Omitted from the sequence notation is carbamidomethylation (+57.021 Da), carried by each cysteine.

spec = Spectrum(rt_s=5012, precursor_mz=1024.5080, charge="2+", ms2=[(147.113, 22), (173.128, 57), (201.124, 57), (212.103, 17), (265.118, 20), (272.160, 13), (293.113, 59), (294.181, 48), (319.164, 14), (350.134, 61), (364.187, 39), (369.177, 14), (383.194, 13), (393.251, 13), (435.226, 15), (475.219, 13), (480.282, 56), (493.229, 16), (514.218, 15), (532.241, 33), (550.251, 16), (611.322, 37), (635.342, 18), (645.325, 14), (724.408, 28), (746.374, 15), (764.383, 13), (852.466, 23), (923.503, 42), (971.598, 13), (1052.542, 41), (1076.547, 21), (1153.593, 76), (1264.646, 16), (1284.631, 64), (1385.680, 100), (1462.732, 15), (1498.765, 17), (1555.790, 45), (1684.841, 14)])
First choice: SLYEGLTMTEAQLMSVFK [99%]
Monoisotopic mass: 2047.0006 Da
Share of listed intensity explained: 86%
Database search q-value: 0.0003
Taxon: Psylliodes chrysocephalus
Neutral mass: 2047.001 Da
Order not shown by the fragments: S1-L2
Matched peaks:
| m/z | ion |
|---|---|
| 147.113 | y1 |
| 294.181 | y2 |
| 393.251 | y3 |
| 480.282 | y4 |
| 611.322 | y5 |
| 724.408 | y6 |
| 852.466 | y7 |
| 923.503 | y8 |
| 1052.542 | y9 |
| 1153.593 | y10 |
| 1284.631 | y11 |
| 1385.680 | y12 |
| 1498.765 | y13 |
| 1555.790 | y14 |
| 1684.841 | y15 |
| 201.124 | b2 |
| 364.187 | b3 |
| 493.229 | b4 |
| 550.251 | b5 |
| 764.383 | b7 |
| 475.219 | b4-18 |
| 532.241 | b5-18 |
| 645.325 | b6-18 |
| 746.374 | b7-18 |
| 173.128 | a2 |
| 265.118 | int(YE-28) |
| 272.160 | int(GLT) |
| 293.113 | int(YE) |
| 350.134 | int(YEG) |

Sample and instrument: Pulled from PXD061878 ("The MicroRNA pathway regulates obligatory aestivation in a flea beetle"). organism=Psylliodes chrysocephalus. Sample conditions: material: whole body, adult females (pool of 4). Digestion: trypsin. Setup: Q Exactive, HCD.